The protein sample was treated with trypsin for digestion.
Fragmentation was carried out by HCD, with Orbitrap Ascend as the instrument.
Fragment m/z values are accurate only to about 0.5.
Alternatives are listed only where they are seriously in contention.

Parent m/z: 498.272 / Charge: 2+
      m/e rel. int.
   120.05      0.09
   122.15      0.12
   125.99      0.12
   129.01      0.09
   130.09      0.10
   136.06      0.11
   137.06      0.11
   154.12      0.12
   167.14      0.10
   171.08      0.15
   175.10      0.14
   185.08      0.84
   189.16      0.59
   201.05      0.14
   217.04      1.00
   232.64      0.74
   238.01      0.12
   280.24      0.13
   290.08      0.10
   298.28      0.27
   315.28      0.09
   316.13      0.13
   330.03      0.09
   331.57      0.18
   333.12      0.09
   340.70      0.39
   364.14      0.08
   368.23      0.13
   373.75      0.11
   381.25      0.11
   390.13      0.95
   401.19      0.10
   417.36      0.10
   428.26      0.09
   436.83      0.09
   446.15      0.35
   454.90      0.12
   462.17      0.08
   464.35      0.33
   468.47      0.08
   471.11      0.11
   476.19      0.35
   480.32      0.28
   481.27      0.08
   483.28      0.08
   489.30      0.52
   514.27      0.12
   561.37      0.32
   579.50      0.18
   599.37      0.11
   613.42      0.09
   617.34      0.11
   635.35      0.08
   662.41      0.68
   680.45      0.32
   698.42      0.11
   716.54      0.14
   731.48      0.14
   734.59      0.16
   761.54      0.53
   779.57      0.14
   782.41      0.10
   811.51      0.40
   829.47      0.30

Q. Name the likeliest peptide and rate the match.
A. SEVTDLR(+10)R(+10) 0.99

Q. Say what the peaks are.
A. 217.04 b2, 390.13 y6^2, 185.08 y1, 189.16 a2, 489.30 precursor-H2O^2, 811.51 b7, 340.70 y5^2, 464.35 y3, 680.45 y5, 298.28 b3-H2O, 579.50 y4, 779.57 y6, 316.13 b3, 514.27 b5-H2O, 454.90 y7^2, 417.36 b4, 167.14 y1-H2O

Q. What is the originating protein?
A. Keratin, type I cytoskeletal 19 (KRT19, P08727), residues 294 to 301; number of other genes with the same peptide: 1.